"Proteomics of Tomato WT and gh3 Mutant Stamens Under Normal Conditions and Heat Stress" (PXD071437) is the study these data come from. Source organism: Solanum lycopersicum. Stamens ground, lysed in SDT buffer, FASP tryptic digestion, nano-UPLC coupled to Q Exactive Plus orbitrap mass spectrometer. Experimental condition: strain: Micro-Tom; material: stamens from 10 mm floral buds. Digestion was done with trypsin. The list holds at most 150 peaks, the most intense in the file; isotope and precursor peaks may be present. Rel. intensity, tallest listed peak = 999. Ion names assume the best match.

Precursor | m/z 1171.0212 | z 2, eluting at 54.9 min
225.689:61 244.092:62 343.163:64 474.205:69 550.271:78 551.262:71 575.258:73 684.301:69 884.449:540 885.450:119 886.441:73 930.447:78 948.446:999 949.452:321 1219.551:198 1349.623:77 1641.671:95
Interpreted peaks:
* 244.092 = internal-DGA
* 343.163 = internal-LND
* 474.205 = b(4)
* 550.271 = y(5)
* 684.301 = b(7)-NH3
* 884.449 = y(9)-CH4SO
* 885.450 = y(9)-CH4SO 13C
* 930.447 = y(9)-H2O
* 948.446 = y(9)
* 949.452 = y(9) 13C
* 1219.551 = y(12)
Call: MLNDGAVEYEDGVPATEAQM(ox)GK
ID confidence: low